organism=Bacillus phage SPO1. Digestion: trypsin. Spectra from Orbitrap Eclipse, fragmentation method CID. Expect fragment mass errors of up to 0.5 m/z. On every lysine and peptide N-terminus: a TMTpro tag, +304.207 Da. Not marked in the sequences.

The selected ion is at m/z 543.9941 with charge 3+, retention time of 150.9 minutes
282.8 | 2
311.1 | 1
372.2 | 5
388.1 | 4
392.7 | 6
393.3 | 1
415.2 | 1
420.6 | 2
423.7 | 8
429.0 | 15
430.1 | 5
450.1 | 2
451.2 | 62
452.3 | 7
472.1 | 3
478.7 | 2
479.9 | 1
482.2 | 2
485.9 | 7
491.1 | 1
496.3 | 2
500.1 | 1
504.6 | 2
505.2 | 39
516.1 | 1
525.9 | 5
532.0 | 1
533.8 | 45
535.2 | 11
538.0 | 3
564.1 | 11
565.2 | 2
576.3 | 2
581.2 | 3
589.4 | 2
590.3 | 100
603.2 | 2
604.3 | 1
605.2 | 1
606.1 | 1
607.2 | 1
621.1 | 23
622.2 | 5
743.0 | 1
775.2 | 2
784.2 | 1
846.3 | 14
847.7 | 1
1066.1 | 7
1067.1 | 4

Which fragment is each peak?
- y1, 451.2
- y2, 564.1
- y3, 621.1
- y4++, 392.7
- y6++, 485.9
- b4, 775.2
- b4++, 388.1
- b5, 846.3
- b5++, 423.7
- b6++, 505.2
- b7, 1066.1
- b7++, 533.8
- b8++, 590.3
- b6-H2O++, 496.3
- b8-H2O++, 581.2
- prec-H2O+++, 538.0
- y1 13C, 452.3
- y2 13C, 565.2
- y3 13C, 622.2
- b7 13C, 1067.1

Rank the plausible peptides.
ELLDAYGLK, high

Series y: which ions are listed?
y1, y2, y3, y4 and y6.

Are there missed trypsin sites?
Missed cleavages: none.

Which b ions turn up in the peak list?
b4, b5, b6, b7 and b8.